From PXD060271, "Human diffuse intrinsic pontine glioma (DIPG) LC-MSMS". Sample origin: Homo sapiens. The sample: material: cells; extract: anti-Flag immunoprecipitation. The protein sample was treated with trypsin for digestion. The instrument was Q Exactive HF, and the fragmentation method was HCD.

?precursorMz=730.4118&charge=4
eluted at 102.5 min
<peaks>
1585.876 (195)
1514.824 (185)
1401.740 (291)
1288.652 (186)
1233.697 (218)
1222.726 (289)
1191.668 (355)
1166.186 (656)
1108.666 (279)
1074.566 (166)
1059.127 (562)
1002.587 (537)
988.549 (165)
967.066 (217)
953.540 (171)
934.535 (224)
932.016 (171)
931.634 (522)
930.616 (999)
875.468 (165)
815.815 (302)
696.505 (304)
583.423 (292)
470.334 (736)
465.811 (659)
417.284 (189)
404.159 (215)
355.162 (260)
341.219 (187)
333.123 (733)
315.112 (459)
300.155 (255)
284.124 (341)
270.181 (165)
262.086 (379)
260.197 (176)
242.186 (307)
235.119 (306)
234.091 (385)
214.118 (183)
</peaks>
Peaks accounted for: y2 +LK = 260.197 | y4 +PL = 470.334 | y5 +L = 583.423 | y6 +I = 696.505 | y7++ +H = 417.284 | y8 +P = 930.616 | y8++ = 465.811 | y16++ = 967.066 | y17++ +A = 1002.587 | y18++ +L = 1059.127 | y19++ +V = 1108.666 | y20++ +D = 1166.186 | y21++ +L = 1222.726 | b2 +C[Propionamide]S = 262.086 | b3 +A = 333.123 | b4 +A = 404.159 | y2-H2O = 242.186 | b3-H2O = 315.112 | a2 = 234.091 | int NV = 214.118 | int PH = 235.119 | int ALD = 300.155
First choice: C[Propionamide]SAAALDVLANVYRDELLPHILPLLK [0.75]; or another sequence or form [0.25]
Measured neutral mass: 2917.618 Da